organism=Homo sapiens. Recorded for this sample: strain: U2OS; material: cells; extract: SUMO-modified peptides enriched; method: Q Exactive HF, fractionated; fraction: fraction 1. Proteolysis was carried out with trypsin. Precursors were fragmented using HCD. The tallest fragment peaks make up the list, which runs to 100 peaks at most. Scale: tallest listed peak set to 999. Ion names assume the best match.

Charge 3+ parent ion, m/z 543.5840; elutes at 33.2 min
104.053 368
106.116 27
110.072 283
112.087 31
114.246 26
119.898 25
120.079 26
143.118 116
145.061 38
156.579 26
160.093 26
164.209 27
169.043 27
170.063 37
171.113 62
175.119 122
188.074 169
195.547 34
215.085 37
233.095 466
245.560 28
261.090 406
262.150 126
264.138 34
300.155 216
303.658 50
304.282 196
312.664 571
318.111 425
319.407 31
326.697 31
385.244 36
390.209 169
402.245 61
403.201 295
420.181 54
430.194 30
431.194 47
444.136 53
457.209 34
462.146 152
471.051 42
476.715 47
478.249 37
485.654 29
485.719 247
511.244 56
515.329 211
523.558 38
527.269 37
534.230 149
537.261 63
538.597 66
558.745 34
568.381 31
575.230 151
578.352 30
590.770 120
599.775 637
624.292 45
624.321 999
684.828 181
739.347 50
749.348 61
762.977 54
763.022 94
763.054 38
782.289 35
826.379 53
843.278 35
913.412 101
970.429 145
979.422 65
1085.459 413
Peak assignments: 104.053 [immonium M], 110.072 [immonium H], 112.087 [immonium R-NH3], 143.118 [internal-GL-CO], 145.061 [internal-GS], 171.113 [internal-GL], 175.119 [y1], 233.095 [a2], 261.090 [b2], 262.150 [y2], 264.138 [y4^2], 300.155 [internal-EGL], 303.658 [y5-H2O^2], 312.664 [y5^2], 318.111 [b3], 390.209 [y3], 403.201 [a4], 431.194 [b4], 457.209 [y8^2], 476.715 [y9-H2O^2], 485.719 [y9^2], 527.269 [y4], 534.230 [y10-H2O^2], 590.770 [y11-H2O^2], 599.775 [y11^2], 624.321 [y5], 684.828 [y13^2], 739.347 [y6], 749.348 [y14^2], 826.379 [y7], 913.412 [y8], 970.429 [y9], 1085.459 [y10]
Best candidate: MEGLLN[Deamidated]GSSDPHQSR (prob. 99%)
Modified residues: deamidation on N6
Chemical formula: C65H105N21O26S
Calculated monoisotopic mass: 1627.7260 Da
Error: +2.5 ppm
Explained intensity: 75%
Cleavages seen: 14 of 14
Taxon: Homo sapiens
Precursor neutral mass: 1627.730 Da
Order not fixed by the main ion series: none